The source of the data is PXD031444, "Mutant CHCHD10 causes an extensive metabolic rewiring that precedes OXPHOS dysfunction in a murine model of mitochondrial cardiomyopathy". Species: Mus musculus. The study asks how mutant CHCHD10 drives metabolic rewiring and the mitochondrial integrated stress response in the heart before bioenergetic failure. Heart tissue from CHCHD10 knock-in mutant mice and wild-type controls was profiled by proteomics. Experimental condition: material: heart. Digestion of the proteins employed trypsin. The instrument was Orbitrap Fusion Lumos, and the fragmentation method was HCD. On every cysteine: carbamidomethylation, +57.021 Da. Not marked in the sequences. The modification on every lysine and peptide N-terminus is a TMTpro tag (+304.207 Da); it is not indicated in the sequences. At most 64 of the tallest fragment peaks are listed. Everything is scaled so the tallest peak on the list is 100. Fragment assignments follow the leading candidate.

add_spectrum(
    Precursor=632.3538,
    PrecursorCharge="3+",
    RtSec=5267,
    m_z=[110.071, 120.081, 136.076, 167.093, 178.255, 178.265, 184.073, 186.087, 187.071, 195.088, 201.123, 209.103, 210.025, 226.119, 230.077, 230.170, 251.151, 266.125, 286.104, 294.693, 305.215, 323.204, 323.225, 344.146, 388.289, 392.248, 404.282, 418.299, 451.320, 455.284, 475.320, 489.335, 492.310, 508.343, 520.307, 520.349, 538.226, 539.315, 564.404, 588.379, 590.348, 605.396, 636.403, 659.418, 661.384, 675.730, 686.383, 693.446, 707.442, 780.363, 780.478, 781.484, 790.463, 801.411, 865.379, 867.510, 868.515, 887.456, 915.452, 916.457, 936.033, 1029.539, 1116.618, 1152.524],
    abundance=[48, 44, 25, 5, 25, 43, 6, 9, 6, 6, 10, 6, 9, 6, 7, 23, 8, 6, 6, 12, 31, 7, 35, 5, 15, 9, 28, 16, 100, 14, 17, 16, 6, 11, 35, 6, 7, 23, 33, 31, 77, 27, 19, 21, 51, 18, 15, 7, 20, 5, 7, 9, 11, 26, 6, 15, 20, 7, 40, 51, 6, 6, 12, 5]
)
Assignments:
mz,ion
451.320,y(1)
564.404,y(2)
693.446,y(3)
780.478,y(4)
867.510,y(5)
392.248,b(1)
539.315,b(2)
686.383,b(3)
801.411,b(4)
915.452,b(5)
887.456,a(5)
120.081,imm(F)
305.215,intact tag
Match: SFFDNISSELK
Estimated confidence: 99%
Calculated mass: 1894.0333 Da; Mass error: +3.3 ppm; Explained intensity: 29%; Backbone bonds with an ion: 10 of 10; Protein match: Protein LSM14 homolog B (Lsm14b, Q8CGC4); Residues: 317-327; Organism: Mus musculus; Precursor neutral mass: 1894.040 Da